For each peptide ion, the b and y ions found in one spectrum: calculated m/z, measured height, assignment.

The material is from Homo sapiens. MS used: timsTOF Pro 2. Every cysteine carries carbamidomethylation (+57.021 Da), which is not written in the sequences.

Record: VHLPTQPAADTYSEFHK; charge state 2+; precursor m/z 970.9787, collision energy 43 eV
237.135,100 <b2>; 350.219,68 <b3>; 676.378,62 <b6>
911.426,22 <y7>; 1265.580,42 <y11>; 1591.739,32 <y14>

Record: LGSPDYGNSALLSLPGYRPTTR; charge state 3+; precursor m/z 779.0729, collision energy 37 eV
470.225,51 <b5>; 633.288,59 <b6>; 687.399,66 <y12++>
690.309,54 <b7>; 722.917,88 <y13++>; 823.455,62 <y15++>
851.965,85 <y16++>; 933.497,69 <y17++>; 947.506,49 <y8>
991.010,32 <y18++>; 1039.537,100 <y19++>; 1111.564,75 <y21++>
1147.622,72 <y10>; 1188.589,66 <b12>

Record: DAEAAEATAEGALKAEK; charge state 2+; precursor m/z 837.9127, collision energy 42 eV
316.114,100 <b3>; 387.151,53 <b4>; 458.188,49 <b5>
475.287,55 <y4>; 587.231,57 <b6>; 588.372,38 <y5>
658.268,30 <b7>; 716.430,45 <y7>; 759.316,34 <b8>
830.353,55 <b9>; 845.473,30 <y8>; 916.510,16 <y9>
1017.557,40 <y10>; 1088.595,23 <y11>; 1217.637,41 <y12>

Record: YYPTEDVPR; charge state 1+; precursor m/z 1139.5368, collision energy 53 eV
371.240,49 <y3>; 486.267,52 <y4>; 654.277,82 <b5>
716.357,100 <y6>; 769.304,29 <b6>

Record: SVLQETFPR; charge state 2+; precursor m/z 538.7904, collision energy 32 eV
300.192,100 <b3>; 419.240,99 <y3>; 520.288,70 <y4>
557.293,86 <b5>; 649.330,82 <y5>; 777.389,70 <y6>
805.409,35 <b7>; 890.473,78 <y7>

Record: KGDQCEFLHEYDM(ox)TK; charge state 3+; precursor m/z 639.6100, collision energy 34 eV
301.151,30 <b3>; 395.196,40 <y3>; 429.209,19 <b4>
470.197,43 <y7++>; 510.223,36 <y4>; 526.740,32 <y8++>
558.251,38 <b9++>; 589.240,36 <b5>; 600.274,54 <y9++>
622.772,84 <b10++>; 673.286,46 <y5>; 718.282,31 <b6>
744.810,33 <y11++>; 761.817,38 <b12++>; 802.329,100 <y6>
835.335,41 <b13++>; 865.351,37 <b7>; 866.353,27 <y13++>
885.859,37 <b14++>; 894.864,33 <y14++>; 939.388,45 <y7>
978.435,29 <b8>; 1052.472,18 <y8>

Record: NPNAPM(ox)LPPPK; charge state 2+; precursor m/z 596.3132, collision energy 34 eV
244.166,50 <y2>; 326.146,51 <b3>; 341.218,42 <y3>
397.183,64 <b4>; 438.271,100 <y4>; 494.236,47 <b5>
551.355,90 <y5>; 641.271,36 <b6>; 698.391,92 <y6>
754.355,24 <b7>; 795.443,49 <y7>; 851.408,29 <b8>
866.480,55 <y8>; 948.461,25 <b9>; 980.523,55 <y9>
1045.514,56 <b10>; 1077.576,22 <y10>